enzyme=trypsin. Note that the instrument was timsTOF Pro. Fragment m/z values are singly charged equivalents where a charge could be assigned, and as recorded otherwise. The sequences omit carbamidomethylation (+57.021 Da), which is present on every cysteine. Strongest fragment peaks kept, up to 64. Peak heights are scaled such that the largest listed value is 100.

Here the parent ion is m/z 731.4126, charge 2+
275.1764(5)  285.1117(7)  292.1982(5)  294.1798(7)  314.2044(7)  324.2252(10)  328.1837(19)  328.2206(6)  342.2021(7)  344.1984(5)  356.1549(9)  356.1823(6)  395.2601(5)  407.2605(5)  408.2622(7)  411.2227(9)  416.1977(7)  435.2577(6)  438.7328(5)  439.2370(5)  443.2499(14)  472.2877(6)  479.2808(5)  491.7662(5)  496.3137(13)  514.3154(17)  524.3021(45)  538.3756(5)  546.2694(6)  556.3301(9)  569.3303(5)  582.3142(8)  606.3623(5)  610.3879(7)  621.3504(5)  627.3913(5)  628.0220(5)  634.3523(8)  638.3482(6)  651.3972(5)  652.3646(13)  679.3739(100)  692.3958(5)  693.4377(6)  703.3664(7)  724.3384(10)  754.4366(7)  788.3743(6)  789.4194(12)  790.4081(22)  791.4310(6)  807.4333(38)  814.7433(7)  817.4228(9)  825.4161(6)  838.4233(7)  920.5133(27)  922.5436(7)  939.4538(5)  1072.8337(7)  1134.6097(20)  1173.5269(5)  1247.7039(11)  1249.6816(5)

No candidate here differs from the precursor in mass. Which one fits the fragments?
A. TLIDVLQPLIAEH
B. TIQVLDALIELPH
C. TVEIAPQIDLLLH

TLIDVLQPLIAEH (A). Matched b and y ions by option: 9 for A, 1 for B and 1 for C.

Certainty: 99%
Peak assignments: [(356.1549, "y3"), (582.3142, "y5"), (679.3739, "y6"), (807.4333, "y7"), (920.5133, "y8"), (1134.6097, "y10"), (1247.7039, "y11"), (328.2206, "b3"), (443.2499, "b4"), (789.4194, "y7-H2O"), (790.4081, "y7-NH3"), (524.3021, "b5-H2O"), (324.2252, "int. PLI"), (328.1837, "int. IDV"), (342.2021, "int. LID"), (395.2601, "int. PLIA")]